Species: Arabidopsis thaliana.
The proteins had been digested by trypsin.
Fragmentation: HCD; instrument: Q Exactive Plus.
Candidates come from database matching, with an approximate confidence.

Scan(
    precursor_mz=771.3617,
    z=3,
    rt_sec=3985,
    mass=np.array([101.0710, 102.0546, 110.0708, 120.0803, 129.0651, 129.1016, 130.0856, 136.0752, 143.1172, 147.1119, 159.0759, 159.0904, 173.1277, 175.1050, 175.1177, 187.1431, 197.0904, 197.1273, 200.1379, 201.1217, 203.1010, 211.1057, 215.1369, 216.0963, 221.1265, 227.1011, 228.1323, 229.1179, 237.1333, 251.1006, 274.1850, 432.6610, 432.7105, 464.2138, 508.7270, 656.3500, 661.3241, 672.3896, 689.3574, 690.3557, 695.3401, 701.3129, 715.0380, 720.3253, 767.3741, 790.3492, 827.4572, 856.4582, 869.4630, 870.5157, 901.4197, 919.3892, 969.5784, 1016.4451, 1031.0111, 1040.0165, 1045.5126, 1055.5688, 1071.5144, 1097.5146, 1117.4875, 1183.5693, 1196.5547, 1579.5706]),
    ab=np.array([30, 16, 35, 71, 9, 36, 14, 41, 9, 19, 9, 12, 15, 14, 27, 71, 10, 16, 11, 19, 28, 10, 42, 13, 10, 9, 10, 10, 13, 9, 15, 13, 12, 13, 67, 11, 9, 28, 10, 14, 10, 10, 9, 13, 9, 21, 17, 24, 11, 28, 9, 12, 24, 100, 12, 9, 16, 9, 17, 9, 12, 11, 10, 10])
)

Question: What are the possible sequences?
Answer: TTFNIK(+114.04)NDFTPEEEEEVR, 99%

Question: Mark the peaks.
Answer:
y1	175.1177
y2	274.1850
y6	790.3492
y7	919.3892
y8	1016.4451
y8++	508.7270
y9	1117.4875
b2	203.1010
b4	464.2138
a2	175.1050
imm. E	102.0546
imm. F	120.0803

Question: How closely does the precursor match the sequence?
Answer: With a calculated m/z of 771.3608, the error comes to +1.2 ppm.

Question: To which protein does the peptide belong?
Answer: SKP1-like protein 1A (SKP1A, Q39255), residues 135 to 152.

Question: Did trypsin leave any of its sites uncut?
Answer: Count: 0.